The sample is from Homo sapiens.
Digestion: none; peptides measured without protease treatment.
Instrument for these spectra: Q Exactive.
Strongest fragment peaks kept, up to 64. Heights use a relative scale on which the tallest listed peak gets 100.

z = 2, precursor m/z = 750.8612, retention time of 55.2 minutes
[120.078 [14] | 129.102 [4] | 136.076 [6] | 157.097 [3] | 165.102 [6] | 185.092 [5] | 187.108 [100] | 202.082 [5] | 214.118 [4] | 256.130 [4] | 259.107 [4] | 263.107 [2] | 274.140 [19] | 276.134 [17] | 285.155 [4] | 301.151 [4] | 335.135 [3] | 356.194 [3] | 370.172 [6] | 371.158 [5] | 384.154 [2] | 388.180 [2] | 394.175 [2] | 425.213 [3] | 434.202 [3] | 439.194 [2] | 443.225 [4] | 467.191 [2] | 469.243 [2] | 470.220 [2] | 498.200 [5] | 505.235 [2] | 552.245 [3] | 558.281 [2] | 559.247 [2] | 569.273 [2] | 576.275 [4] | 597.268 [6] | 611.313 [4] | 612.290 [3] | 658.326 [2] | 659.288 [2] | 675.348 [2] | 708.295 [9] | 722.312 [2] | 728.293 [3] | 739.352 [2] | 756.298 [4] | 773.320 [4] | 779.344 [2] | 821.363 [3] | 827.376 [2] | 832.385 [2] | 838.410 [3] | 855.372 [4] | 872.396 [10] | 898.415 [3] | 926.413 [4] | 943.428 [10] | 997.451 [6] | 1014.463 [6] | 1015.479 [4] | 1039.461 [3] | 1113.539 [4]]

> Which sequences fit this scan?
1. FQYGYNVAAVNSPA (confidence 99%)

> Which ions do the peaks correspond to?
* 120.078 = Imm-F
* 136.076 = Imm-Y
* 157.097 = internal-SP-CO
* 185.092 = internal-SP
* 187.108 = y2
* 202.082 = internal-NS
* 214.118 = internal-NV
* 256.130 = y3-H2O
* 259.107 = b2-NH3
* 274.140 = y3
* 276.134 = b2
* 285.155 = internal-NVA
* 301.151 = internal-VNS
* 335.135 = internal-GYN
* 356.194 = internal-NVAA
* 370.172 = y4-H2O
* 371.158 = y4-NH3
* 384.154 = internal-YGY
* 388.180 = y4
* 434.202 = internal-GYNV
* 439.194 = b3
* 469.243 = y5-H2O
* 470.220 = y5-NH3
* 498.200 = internal-YGYN
* 558.281 = y6
* 611.313 = y7-H2O
* 612.290 = y7-NH3
* 659.288 = b5
* 756.298 = b6-NH3
* 773.320 = b6
* 855.372 = b7-NH3
* 872.396 = b7
* 926.413 = b8-NH3
* 943.428 = b8
* 997.451 = b9-NH3
* 1014.463 = b9
* 1113.539 = b10

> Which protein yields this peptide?
Solute carrier family 2, facilitated glucose transporter member 5 (SLC2A5, P22732), residues 30 to 43.

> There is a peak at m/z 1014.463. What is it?
The ion b9 gives the peak at m/z 1014.463; it corresponds to the first 9 residues (FQYGYNVAA), charge 1+.

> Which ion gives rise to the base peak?
The signal at m/z 187.108 corresponds to y2, namely the last 2 residues (PA), charge 1+.